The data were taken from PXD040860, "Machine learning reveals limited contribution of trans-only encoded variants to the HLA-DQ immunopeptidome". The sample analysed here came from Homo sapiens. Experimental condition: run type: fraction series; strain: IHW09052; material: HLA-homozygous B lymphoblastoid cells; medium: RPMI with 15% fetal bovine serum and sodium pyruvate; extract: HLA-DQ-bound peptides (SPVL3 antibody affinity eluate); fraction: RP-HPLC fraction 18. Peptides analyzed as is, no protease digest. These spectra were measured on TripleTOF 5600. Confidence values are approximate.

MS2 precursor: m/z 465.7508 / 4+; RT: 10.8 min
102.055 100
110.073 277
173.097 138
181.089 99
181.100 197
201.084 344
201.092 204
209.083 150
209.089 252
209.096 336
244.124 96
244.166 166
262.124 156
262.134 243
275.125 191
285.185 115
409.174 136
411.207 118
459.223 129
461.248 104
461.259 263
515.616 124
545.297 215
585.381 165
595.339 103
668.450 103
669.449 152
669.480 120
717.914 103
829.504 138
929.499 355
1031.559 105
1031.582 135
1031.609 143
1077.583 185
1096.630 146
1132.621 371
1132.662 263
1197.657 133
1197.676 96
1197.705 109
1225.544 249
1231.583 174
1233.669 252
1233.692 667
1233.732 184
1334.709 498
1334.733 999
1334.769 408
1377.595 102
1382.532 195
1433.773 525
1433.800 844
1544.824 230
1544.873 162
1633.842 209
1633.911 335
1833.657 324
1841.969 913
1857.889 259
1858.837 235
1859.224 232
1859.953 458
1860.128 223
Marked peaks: 102.06: a(1) | 110.07: immonium H | 209.09: b(2)-H2O | 275.13: y(2)-H2O | 409.17: b(4)-H2O | 461.25: parent-H2O^4 | 545.30: y(14)^3 | 717.91: b(13)-H2O^2 | 1031.58: y(8) | 1132.62: y(9) | 1233.69: y(10) | 1334.73: y(11) | 1433.80: y(12) | 1544.82: y(13)-H2O | 1633.91: y(14) | 1859.95: parent
Possible peptides:
1) EPAEVTTTVLVRRDHH, 90%
Modified residues: none | Molecular formula: C79H130N26O26 | Precursor error: +4.9 ppm | Bond coverage: 6 of 15 | Protein's organism: Homo sapiens | Residues the ladder does not order: E1-P2, A3-E4, V9-H16